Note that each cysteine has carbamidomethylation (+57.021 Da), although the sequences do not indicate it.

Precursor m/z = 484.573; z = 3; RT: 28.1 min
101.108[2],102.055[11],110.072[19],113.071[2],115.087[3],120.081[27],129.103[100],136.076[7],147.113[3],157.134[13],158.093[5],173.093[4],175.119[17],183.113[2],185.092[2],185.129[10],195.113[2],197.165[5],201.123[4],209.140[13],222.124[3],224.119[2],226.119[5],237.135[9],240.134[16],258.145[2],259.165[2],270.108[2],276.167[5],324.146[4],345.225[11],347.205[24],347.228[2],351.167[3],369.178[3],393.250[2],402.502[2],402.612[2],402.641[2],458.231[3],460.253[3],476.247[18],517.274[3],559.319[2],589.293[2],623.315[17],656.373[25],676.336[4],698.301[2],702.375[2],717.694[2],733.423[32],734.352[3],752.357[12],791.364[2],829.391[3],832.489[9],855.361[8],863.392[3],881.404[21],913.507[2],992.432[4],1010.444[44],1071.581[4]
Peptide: LAEKEEEFEATR (confident)
PTMs: none
Chemical formula: C62H98N16O24
Calculated mass: 1450.6940 Da
Matched intensity: 42%
Backbone bonds with an ion: 9 of 11
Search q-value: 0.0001
Measured neutral mass: 1450.697 Da
Stretches of unproven order: L1-A2, E3-K4
Fragment matches:
mz,ion
1010.44,y8
120.08,imm(F)
347.21,y3
881.40,y7
476.25,y4
623.32,y5
175.12,y1
157.13,a2
752.36,y6
102.06,imm(E)
185.13,b2
276.17,y2
158.09,y1-17
992.43,y8-18
458.23,y4-18
863.39,y7-18
734.35,y6-18
829.39,b7
101.11,imm(K)

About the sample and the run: This sample is of Schistosoma mansoni origin. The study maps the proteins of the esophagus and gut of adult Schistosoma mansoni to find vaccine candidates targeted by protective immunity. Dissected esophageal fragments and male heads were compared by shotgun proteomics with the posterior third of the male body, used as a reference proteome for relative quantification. Conditions of this sample: material: esophageal fragment; time: adult, 45 days after mouse infection. Enzyme: trypsin.